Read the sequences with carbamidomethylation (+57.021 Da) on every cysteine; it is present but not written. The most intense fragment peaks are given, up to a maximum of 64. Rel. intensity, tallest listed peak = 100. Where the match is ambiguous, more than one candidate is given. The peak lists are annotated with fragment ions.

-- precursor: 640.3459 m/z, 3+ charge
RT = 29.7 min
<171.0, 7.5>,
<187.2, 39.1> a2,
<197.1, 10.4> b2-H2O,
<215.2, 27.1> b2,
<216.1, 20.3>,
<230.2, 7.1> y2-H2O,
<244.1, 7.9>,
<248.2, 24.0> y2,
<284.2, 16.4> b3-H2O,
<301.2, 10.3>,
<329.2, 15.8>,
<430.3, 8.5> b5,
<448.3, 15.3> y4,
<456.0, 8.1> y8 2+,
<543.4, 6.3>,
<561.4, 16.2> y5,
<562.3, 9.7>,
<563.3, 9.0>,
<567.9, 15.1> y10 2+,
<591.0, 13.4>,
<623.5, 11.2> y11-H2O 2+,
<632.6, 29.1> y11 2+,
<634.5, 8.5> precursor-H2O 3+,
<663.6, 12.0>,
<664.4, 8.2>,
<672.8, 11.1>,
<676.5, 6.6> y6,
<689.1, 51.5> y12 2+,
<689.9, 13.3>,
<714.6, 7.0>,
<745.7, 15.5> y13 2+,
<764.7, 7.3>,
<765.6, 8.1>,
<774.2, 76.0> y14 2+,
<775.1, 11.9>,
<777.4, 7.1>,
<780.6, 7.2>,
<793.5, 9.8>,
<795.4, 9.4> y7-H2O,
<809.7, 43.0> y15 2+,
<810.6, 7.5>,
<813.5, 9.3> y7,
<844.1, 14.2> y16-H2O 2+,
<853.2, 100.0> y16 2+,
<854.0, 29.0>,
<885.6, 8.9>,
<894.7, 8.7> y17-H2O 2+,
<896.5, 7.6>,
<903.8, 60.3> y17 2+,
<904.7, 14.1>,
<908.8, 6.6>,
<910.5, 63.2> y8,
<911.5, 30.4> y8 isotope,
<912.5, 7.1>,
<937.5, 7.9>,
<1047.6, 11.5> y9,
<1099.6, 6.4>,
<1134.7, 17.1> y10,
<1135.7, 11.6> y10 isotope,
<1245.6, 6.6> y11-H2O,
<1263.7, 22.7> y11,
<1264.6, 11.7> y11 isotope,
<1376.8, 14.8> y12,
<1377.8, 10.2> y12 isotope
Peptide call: ITSAGLIESHPHDISITK - high
Modified residues: none
Formula: C84H139N23O28
Calculated monoisotopic mass: 1918.0160 Da
Explained intensity: 74%
Bonds covered: 15 of 17
Order not fixed by the main ion series: S15-I16, T17-K18

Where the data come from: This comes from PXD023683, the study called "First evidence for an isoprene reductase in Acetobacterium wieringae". Conditions of this sample: organism: enrichment culture (Acetobacterium wieringae and Comamonas sp.); material: cells; medium: H2/bicarbonate minimal medium; treatment: isoprene; time: 10 days. The proteins were cleaved with trypsin. The fragmentation method was HCD, and the measurements were made on Orbitrap Fusion Lumos. Fragment masses are of low resolution, good to about 0.5 m/z.